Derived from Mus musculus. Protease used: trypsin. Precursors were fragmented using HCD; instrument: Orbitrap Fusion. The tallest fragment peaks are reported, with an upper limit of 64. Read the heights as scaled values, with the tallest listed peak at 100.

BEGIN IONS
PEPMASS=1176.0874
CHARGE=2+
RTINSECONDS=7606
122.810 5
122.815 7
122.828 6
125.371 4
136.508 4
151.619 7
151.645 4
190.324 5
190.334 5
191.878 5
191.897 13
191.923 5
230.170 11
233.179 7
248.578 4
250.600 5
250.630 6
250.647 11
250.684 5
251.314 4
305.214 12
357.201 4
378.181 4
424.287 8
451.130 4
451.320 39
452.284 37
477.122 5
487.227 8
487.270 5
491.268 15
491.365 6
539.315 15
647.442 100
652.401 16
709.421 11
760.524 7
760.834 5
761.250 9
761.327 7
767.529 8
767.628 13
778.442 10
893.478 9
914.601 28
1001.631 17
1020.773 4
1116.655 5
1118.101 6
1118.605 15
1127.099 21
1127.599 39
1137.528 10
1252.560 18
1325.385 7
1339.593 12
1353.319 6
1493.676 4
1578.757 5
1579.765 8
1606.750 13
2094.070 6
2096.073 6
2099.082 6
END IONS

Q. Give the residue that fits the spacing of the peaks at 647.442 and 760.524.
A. Gap: 113.082 | Match: leucine or isoleucine (L/I) | Residue mass: 113.084

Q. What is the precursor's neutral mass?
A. M = (m/z − 1.00728) × 2 = 2350.160 Da.

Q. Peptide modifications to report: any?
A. Yes: a TMTpro tag on the N-terminus, phosphorylation on S5 and a TMTpro tag on K16.

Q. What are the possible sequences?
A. (tmtpro)-FSIGS(ph)DEDDSPGLPVK(tmtpro)
Estimated confidence: 99%

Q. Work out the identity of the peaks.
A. 305.214 -> intact tag, 424.287 -> a1, 451.320 -> y1, 452.284 -> b1, 539.315 -> b2, 647.442 -> y3, 652.401 -> b3, 709.421 -> b4, 760.524 -> y4, 778.442 -> b5-H3PO4, 893.478 -> b6-H3PO4, 914.601 -> y6, 1001.631 -> y7, 1116.655 -> y8, 1127.099 -> prec-H3PO4++, 1127.599 -> prec-H3PO4++ isotope, 1252.560 -> b9-H3PO4, 1339.593 -> b10-H3PO4, 1493.676 -> b12-H3PO4, 1606.750 -> b13-H3PO4

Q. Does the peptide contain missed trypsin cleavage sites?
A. Zero missed sites.

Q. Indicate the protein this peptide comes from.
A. Anion exchange protein 3 (Slc4a3, P16283), residues 166 to 181.

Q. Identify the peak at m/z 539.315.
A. The annotation at m/z 539.315 is b2, which stands for the first 2 residues (FS), charge 1+.

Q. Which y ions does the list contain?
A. y1, y3, y4, y6, y7 and y8.